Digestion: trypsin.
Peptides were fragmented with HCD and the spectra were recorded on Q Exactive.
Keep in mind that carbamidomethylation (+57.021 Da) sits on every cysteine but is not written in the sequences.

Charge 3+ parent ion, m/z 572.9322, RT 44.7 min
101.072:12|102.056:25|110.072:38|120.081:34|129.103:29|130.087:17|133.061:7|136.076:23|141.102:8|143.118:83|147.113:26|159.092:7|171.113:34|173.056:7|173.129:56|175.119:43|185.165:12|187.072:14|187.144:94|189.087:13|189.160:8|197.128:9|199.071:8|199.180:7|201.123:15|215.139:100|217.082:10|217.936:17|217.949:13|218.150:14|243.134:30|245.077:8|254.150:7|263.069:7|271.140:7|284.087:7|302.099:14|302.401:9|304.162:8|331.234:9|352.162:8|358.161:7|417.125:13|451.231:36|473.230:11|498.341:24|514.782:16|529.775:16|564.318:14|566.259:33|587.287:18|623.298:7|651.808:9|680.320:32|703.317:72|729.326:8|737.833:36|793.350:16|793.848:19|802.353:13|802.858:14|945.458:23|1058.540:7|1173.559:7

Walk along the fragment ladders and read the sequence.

The precursor ion (m/z 572.9322, charge 3+) has a neutral mass of 1715.775 Da.

y series, read from the C-terminus, beginning at water plus a proton (19.018):
y1 175.119: +156.101 = R
y2 304.162: +129.043 = E
y3 451.231: +147.069 = F
y4 566.259: +115.028 = D
y5 703.317: +137.058 = H
y ion 945.458: +242.141 = a gap, perhaps E + L/I, or K + N
y ion 1058.540: +113.082 = L/I
y ion 1173.559: +115.019 = D
Taking the last y ion from MH+ leaves 543.22 = an unresolved gap

b series, N-terminal end first, starting from the mass of a proton (1.007):
b2 243.134: +242.127 = a gap, perhaps E + L/I, or K + N
b3 358.161: +115.027 = D

From b 358.161, y 1173.559 and the neutral mass: 186.07 = a gap, perhaps W, or A + D, or E + G

Partial sequence: <242.127>D<186.07>DL<242.141>HDFER. Read L as L or I.

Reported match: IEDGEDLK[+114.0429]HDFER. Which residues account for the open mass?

- IE: calculated 242.127, observed 242.127
- GE: calculated 186.064, observed 186.07
- K[+114.0429]: calculated 242.138, observed 242.141
The whole peptide comes to 1715.775 Da, against 1715.775 measured.

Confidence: secure
Annotation:
Imm-E 102.06
Imm-H 110.07
Imm-F 120.08
internal-DG 173.06
y1 175.12
internal-GE 187.07
a2 215.14
internal-ED-CO 217.08
b2 243.13
internal-ED 245.08
internal-EDG-H2O 284.09
internal-EDG 302.10
y2 304.16
y5++ 352.16
b3 358.16
internal-DGED 417.13
y3 451.23
y6++ 473.23
y7++ 529.78
y4 566.26
y8++ 587.29
y9++ 651.81
y10++ 680.32
y5 703.32
y11-NH3++ 729.33
y11++ 737.83
y12-H2O++ 793.35
y12-NH3++ 793.85
y12++ 802.35
y12++ 13C 802.86
y6 945.46
y7 1058.54
y8 1173.56